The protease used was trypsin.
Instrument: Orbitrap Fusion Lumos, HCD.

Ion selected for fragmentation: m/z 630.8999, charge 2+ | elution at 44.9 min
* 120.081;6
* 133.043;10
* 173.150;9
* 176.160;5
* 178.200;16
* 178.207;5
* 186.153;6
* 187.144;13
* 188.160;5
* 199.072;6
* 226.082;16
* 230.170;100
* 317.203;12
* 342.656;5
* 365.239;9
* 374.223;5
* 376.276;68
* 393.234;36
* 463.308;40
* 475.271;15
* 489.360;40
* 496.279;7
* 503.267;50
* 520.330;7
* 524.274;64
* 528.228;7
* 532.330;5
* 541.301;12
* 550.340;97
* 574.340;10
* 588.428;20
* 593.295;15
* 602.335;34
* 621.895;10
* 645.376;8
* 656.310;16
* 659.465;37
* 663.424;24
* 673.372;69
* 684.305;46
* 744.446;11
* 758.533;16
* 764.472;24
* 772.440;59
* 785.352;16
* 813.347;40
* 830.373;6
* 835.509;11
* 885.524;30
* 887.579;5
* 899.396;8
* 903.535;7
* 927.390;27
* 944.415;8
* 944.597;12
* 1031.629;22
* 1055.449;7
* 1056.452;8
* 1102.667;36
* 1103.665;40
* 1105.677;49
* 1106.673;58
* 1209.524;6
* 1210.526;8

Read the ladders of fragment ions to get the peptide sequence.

Given a precursor m/z of 630.8999 and a charge of 2+, the neutral mass equals 1259.785 Da.

Take water plus a proton (19.018) as the start and read the y series from the C-terminus:
y1 376.276: +357.258 = K(+229.16)
y2 489.360: +113.084 = L/I
y3 588.428: +99.068 = V
y4 659.465: +71.037 = A
y5 758.533: +99.068 = V
y6 887.579: +129.046 = E
y7 944.597: +57.018 = G
From the end of the y ladder to the whole peptide (MH+): 316.20 = S with the terminal +229.16

b ions, from the N-terminus, starting at a proton (1.007):
b1 317.203: +316.196 = S with the terminal +229.16
b2 374.223: +57.020 = G
b3 503.267: +129.044 = E
b4 602.335: +99.068 = V
b5 673.372: +71.037 = A
b6 772.440: +99.068 = V
b7 885.524: +113.084 = L/I
Last b ion to whole peptide (MH+, less water): 357.26 = K(+229.16)

Sequence matched: [TMT6plex]-SGEVAVLK[TMT6plex] (theoretical mass 1259.785 Da). The steps do not tell L from I, so the letters chosen there are not shown by the ladders.

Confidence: confident
Fragment matches: 230.170 -> intact tag; 317.203 -> b1; 374.223 -> b2; 376.276 -> y1; 475.271 -> a3; 489.360 -> y2; 503.267 -> b3; 574.340 -> a4; 588.428 -> y3; 602.335 -> b4; 621.895 -> prec-H2O 2+; 645.376 -> a5; 659.465 -> y4; 673.372 -> b5; 744.446 -> a6; 758.533 -> y5; 772.440 -> b6; 885.524 -> b7; 887.579 -> y6; 944.597 -> y7
Probable second peptide in the scan: [TMT6plex]-YMC[Carbamidomethyl]ENQATISSK[TMT6plex], charge 3, m/z 630.66; its peaks: 463.308 -> y2; 524.274 -> b2; 550.340 -> y3; 663.424 -> y4; 684.305 -> b3; 764.472 -> y5; 813.347 -> b4; 835.509 -> y6; 927.390 -> b5; 1055.449 -> b6